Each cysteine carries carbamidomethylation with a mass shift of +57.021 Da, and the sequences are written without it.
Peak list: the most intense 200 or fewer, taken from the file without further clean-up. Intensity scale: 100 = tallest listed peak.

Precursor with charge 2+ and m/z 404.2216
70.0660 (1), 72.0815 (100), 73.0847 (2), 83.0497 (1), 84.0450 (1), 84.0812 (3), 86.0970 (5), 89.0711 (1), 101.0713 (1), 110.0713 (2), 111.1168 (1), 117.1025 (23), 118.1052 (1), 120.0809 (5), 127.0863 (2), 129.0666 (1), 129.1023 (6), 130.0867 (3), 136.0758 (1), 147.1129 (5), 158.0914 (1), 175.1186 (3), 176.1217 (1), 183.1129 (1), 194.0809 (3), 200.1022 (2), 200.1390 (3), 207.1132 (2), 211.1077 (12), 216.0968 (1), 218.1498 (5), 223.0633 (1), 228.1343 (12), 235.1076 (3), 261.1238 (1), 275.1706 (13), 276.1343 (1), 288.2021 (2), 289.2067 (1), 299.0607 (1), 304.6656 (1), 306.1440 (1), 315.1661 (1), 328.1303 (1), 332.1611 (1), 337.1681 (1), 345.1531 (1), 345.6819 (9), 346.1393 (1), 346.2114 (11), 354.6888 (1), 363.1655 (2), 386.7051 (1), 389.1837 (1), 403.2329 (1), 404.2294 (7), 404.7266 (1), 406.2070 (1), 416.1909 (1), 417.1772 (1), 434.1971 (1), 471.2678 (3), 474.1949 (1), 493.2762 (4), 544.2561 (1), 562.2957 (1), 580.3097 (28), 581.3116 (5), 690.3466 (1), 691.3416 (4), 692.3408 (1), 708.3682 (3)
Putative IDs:
1. VQSFAGAK: confident
Modifications: none
Chemical formula: C36H58N10O11
Calculated monoisotopic mass: 806.4287 Da
Precursor error: -0.0 ppm
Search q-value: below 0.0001
Organism: Pseudomonas aeruginosa
Neutral mass: 806.429 Da
Fragment assignments: 72.08 [V immonium]; 580.31 [y6]; 275.17 [y3]; 211.11 [b2-NH3]; 228.13 [b2]; 346.21 [y4]; 345.68 [y7-H2O^2]; 129.10 [y1-H2O]; 147.11 [y1]; 581.31 [y6 isotope]; 120.08 [F immonium]; 218.15 [y2]; 493.28 [y5]; 691.34 [y7-NH3]; 708.37 [y7]; 84.08 [K-NH3 immonium]; 130.09 [y1-NH3]; 200.14 [a2]; 235.11 [SF internal]; 73.08 [V immonium isotope]; 363.17 [QSF internal]; 207.11 [SF-CO internal]; 200.10 [AGA internal]; 84.05 [Q-NH3 immonium]; 101.07 [Q immonium]; 306.14 [SFA internal]; 345.15 [QSF-H2O internal]; 315.17 [b3]; 216.10 [QS internal]; 562.30 [y6-H2O]; 692.34 [y7-NH3 isotope]; 354.69 [y7^2]; 276.13 [FAG internal]; 129.07 [AG internal]

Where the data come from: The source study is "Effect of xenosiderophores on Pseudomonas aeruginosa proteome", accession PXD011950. The sample derives from Pseudomonas aeruginosa PAO1. Sample details: strain: PAO1; material: cell lysate; medium: iron-starvation medium. Protease used: trypsin. Acquisition instrument: Q Exactive.